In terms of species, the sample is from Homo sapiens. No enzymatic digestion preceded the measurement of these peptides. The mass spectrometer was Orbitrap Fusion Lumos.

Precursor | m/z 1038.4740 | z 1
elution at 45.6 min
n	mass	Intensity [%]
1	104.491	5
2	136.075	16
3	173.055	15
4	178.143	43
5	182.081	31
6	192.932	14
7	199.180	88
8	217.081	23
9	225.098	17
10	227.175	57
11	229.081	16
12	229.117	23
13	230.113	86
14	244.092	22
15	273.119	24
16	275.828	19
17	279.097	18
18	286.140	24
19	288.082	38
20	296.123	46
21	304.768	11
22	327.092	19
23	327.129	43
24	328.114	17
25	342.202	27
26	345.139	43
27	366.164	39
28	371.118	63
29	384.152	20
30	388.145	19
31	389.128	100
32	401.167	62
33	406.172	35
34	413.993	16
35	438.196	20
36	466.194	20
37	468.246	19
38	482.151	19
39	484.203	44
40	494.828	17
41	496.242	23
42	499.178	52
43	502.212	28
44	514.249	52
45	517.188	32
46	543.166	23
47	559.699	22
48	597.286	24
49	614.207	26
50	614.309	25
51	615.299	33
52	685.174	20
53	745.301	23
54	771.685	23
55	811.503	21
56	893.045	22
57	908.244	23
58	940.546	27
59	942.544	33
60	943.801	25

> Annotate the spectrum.
182.081 (y1 +Y), 296.123 (y2 +N), 227.175 (b2 +LL), 342.202 (b3 +D), 514.249 (b5 +GD), 615.299 (b6 +T), 406.172 (y3-H2O), 496.242 (b5-H2O), 597.286 (b6-H2O), 199.180 (a2), 286.140 (internal-LDG), 288.082 (internal-DGD), 327.129 (internal-DTQ-H2O), 345.139 (internal-DTQ), 389.128 (internal-DGDT), 401.167 (internal-LDGD), 136.075 (Y immonium)

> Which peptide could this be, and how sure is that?
LLDGDTQNY, 99%

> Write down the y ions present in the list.
y1 and y2.

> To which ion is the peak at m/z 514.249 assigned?
That's b5 at m/z 514.249, in other words the first 5 residues (LLDGD), charge 1+.